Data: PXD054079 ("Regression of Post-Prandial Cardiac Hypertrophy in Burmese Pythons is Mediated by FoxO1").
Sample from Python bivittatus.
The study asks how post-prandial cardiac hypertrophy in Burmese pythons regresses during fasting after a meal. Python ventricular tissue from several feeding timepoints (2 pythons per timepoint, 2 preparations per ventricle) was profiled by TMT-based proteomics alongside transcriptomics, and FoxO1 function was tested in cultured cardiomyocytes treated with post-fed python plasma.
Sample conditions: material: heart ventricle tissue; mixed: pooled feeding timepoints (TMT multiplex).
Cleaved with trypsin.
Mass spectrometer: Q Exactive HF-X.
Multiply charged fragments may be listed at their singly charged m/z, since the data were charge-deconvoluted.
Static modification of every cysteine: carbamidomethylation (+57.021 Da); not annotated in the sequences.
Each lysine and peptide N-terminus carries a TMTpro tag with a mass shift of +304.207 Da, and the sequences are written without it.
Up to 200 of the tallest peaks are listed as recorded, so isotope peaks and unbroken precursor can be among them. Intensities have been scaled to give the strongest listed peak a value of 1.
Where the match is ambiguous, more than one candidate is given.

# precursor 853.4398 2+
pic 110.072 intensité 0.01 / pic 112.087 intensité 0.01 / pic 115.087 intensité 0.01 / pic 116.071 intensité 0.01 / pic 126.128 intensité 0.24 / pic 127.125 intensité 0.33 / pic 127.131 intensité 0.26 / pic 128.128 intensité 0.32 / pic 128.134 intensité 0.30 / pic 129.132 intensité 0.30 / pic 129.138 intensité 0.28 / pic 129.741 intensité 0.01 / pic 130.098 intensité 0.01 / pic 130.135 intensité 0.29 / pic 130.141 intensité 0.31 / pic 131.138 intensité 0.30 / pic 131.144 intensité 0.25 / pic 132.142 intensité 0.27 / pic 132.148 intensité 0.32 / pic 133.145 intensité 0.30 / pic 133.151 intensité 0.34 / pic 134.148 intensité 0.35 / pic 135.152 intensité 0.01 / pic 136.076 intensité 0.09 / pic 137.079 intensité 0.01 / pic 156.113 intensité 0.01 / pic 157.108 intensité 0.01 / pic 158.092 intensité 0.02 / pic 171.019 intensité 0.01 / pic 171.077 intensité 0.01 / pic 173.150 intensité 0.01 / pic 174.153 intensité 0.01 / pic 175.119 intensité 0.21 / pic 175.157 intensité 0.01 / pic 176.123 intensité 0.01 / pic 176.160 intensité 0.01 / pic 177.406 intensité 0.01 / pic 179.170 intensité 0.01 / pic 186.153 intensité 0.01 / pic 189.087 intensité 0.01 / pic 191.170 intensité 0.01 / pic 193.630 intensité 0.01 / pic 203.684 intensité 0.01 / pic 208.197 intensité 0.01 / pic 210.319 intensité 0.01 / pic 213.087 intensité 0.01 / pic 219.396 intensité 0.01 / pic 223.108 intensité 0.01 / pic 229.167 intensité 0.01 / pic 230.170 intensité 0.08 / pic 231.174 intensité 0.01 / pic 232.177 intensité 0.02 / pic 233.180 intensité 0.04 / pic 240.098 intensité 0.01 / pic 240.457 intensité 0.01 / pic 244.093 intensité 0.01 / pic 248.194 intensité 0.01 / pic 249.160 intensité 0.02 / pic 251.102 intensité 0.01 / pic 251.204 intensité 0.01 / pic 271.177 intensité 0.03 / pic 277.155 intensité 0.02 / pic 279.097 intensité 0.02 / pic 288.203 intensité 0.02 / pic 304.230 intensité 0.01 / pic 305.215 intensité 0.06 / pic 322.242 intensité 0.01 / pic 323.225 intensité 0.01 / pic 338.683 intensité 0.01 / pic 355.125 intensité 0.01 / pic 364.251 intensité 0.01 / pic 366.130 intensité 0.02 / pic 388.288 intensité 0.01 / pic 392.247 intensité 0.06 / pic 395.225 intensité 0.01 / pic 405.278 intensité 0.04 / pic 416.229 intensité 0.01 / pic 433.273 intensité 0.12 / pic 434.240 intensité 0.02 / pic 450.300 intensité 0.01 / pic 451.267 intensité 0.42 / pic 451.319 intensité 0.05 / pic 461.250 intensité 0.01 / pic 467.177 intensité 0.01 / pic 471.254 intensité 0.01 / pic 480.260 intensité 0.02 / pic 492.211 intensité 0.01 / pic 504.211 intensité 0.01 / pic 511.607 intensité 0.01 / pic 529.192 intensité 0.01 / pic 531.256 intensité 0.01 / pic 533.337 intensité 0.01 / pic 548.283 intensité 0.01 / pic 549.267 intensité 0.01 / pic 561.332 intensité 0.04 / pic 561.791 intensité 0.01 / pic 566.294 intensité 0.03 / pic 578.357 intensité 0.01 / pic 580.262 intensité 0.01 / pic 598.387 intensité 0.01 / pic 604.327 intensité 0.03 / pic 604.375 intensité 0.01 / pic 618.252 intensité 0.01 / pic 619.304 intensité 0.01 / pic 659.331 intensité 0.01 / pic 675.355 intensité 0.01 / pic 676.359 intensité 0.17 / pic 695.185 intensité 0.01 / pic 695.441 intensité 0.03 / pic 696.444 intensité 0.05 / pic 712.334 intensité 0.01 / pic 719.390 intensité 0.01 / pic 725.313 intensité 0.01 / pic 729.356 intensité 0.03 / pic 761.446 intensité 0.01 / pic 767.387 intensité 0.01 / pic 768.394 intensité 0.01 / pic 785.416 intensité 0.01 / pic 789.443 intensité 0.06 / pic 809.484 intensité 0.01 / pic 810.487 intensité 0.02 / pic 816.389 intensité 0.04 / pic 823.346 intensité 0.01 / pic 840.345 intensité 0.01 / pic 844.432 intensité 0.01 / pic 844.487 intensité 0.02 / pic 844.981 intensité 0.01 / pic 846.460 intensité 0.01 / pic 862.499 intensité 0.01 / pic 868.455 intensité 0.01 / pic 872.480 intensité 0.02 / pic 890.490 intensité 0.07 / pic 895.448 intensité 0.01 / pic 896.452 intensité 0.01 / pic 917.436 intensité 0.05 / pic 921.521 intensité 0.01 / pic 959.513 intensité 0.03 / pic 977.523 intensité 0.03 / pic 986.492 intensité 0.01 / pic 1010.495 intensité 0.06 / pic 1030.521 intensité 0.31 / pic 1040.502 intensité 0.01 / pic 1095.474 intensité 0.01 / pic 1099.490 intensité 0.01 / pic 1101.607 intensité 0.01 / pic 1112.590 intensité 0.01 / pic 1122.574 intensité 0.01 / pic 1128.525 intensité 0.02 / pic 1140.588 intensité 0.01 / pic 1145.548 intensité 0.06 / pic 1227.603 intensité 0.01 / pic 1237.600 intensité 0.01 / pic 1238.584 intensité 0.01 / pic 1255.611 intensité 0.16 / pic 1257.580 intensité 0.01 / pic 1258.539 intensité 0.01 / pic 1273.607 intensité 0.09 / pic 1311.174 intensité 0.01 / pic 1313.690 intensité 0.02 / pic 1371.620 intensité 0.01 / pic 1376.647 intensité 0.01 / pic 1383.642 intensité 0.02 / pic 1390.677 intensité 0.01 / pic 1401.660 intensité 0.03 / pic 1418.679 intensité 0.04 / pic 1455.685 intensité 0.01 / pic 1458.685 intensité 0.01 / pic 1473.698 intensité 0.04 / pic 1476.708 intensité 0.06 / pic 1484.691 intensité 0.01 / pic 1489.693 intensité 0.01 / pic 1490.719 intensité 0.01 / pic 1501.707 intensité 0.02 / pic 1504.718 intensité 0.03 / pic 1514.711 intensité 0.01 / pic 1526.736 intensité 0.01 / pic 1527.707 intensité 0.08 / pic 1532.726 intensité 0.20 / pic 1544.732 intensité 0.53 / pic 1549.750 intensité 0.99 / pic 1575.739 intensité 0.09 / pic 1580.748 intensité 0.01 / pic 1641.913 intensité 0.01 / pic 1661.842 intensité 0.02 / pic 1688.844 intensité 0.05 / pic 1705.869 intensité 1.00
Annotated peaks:
p 1705.869
y3 451.267
reporter 134.148
reporter 133.151
reporter 127.125
reporter 128.128
reporter 132.148
reporter 130.141
y8 1030.521
reporter 129.132
reporter 128.134
reporter 131.138
reporter 133.145
reporter 130.135
reporter 129.138
reporter 132.142
reporter 127.131
reporter 131.144
reporter 126.128
y1 175.119
b3 676.359
b8 1255.611
b1 433.273
imm. Y 136.076
y10 1273.607
b5 890.490
b4 789.443
y9 1145.548
whole tag 305.215
y7 917.436
b9 1418.679
y6 816.389
b2 561.332
a1 405.278
y2-NH3 271.177
y5 729.356
b6 977.523
y4 566.294
b9-NH3 1401.660
b6-H2O 959.513
y1-NH3 158.092
internal SYD 366.130
b5-H2O 872.480
y9-NH3 1128.525
y2 288.203
y3-NH3 434.240
p-H2O++ 844.432
y4-NH3 549.267
b8-NH3 1238.584
a9 1390.677
internal TSYD 467.177
b7 1140.588
b7-H2O 1122.574
a2 533.337
y1 iso1 176.123
a7 1112.590
imm. R-NH3 112.087
a4 761.446
b8-H2O 1237.600
b3-NH3 659.331
internal SYDY 529.192
y4-H2O 548.283
y1-H2O 157.108
reporter 135.152
a5 862.499
y5-NH3 712.334
imm. Y iso1 137.079
Suggested sequence: QQDLTSYDYIR (secure, 99%)
Modifications: only the fixed ones
Formula: C69[13C]7H117N17[15N]2O25
Precursor mass error: +0.4 ppm
Intensity explained: 72%
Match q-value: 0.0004
From protein: Plectin isoform X1 (LOC103048428, A0A9F3QTW4)
Location: 3643-3653
Organism: Python bivittatus
Precursor neutral mass: 1704.865 Da